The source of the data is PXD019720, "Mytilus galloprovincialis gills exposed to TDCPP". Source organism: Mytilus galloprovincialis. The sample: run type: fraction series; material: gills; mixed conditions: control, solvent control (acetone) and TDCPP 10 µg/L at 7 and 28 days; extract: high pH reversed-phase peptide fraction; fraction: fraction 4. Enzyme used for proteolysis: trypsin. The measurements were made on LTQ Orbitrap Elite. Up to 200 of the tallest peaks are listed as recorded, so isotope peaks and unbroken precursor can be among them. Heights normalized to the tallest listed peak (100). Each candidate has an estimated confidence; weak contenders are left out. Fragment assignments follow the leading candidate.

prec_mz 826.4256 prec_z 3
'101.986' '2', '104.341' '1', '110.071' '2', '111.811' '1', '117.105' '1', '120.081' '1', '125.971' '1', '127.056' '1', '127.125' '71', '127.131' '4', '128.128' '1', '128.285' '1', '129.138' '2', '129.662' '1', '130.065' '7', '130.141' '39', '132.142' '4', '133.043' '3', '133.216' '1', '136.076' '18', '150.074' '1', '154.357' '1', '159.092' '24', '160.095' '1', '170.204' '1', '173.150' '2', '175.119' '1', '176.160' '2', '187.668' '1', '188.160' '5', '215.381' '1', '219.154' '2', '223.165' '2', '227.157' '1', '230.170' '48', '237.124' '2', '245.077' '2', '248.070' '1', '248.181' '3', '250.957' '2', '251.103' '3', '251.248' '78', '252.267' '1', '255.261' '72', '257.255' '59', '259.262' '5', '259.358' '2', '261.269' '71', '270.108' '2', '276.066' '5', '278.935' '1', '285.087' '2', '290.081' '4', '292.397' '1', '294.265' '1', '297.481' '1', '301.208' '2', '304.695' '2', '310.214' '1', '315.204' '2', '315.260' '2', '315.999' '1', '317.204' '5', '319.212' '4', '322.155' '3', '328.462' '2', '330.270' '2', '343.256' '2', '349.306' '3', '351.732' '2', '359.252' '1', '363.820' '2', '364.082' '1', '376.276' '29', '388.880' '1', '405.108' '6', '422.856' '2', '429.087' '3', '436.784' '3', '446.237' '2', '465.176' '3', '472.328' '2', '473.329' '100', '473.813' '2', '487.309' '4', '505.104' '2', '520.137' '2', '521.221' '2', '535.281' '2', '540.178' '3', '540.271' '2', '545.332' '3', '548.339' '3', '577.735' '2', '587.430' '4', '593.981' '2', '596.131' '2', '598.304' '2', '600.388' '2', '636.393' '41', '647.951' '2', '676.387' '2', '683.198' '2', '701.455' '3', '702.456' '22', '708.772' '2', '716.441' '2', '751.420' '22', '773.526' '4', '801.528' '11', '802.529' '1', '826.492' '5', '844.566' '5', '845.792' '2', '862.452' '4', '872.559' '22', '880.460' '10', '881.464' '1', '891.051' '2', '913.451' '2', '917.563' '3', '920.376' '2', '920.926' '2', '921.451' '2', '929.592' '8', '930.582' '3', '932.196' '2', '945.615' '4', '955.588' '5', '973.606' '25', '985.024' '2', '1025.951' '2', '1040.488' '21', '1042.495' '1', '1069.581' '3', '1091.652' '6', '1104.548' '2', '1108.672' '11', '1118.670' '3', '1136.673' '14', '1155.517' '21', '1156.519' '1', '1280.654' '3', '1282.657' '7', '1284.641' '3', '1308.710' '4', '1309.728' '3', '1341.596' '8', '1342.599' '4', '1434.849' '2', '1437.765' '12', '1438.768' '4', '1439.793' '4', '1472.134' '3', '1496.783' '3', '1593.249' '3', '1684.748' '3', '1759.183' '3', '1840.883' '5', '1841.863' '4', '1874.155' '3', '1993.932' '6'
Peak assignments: 376.276 [y1], 473.329 [y2], 636.393 [y3], 751.420 [y4], 880.460 [y5], 1040.488 [y6], 1155.517 [y7], 1341.596 [y8], 587.430 [b1], 702.456 [b2], 351.732 [b2^2+], 801.528 [b3], 872.559 [b4], 436.784 [b4^2+], 973.606 [b5], 487.309 [b5^2+], 1136.673 [b6], 1437.765 [b8], 1841.863 [b11], 921.451 [b11^2+], 359.252 [y1-NH3], 862.452 [y5-H2O], 955.588 [b5-H2O], 1118.670 [b6-H2O], 1042.495 [b13-H2O^2+], 773.526 [a3], 844.566 [a4], 945.615 [a5], 1108.672 [a6], 245.077 [internal ED], 248.070 [internal DC(cam)-CO], 276.066 [internal DC(cam)], 290.081 [internal C(cam)E], 405.108 [internal DC(cam)E], 465.176 [internal YWD], 520.137 [internal DC(cam)ED], 133.043 [immonium C(cam)], 136.076 [immonium Y], 159.092 [immonium W], 230.170 [cleaved tag], 127.125 [tag reporter], 127.131 [tag reporter], 128.128 [tag reporter], 129.138 [tag reporter], 130.141 [tag reporter], 160.095 [immonium W iso1], 802.529 [b3 iso1], 881.464 [y5 iso1], 1156.519 [y7 iso1], 1342.599 [y8 iso1], 1438.768 [b8 iso1]
Peptide call: (tmt)-K(tmt)DVATYWDC(cam)EDYPK(tmt)
Probability: 99%
PTMs: a TMT 6/10/11-plex tag on the N-terminus, a TMT 6/10/11-plex tag on K1, carbamidomethylation on C9 and a TMT 6/10/11-plex tag on K14; Calculated monoisotopic mass: 2476.2553 Da; Error: -0.1 ppm; Share of listed intensity explained: 55%; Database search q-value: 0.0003; Taxon: Mytilus galloprovincialis; Measured neutral mass: 2476.255 Da